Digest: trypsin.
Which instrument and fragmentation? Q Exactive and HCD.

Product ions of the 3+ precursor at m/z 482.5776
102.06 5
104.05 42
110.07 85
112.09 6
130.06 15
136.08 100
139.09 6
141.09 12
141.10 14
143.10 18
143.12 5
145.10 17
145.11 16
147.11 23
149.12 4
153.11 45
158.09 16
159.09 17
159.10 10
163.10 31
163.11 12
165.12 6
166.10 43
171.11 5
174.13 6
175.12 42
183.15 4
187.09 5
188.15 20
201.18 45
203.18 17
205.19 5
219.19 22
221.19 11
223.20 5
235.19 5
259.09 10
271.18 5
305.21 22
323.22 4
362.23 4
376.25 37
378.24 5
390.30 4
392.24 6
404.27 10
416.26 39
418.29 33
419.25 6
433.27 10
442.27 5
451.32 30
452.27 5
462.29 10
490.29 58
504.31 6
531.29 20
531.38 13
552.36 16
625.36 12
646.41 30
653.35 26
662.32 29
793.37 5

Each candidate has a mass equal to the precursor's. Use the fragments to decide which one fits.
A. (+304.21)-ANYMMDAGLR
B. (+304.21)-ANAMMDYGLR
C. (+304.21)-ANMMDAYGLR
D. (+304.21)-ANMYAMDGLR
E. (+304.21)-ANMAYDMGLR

A, peptide (+304.21)-ANYMMDAGLR. Series b and y, matched ions: 8 for A, 3 for B, 3 for C, 4 for D and 3 for E.

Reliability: very strong, 99%
Matched peaks: 104.05 immonium M, 112.09 immonium R-NH3, 136.08 immonium Y, 158.09 y1-NH3, 175.12 y1, 271.18 y2-NH3, 305.21 intact tag, 376.25 b1, 416.26 y4, 462.29 a2, 490.29 b2, 531.29 y5, 625.36 a3, 653.35 b3, 662.32 y6, 793.37 y7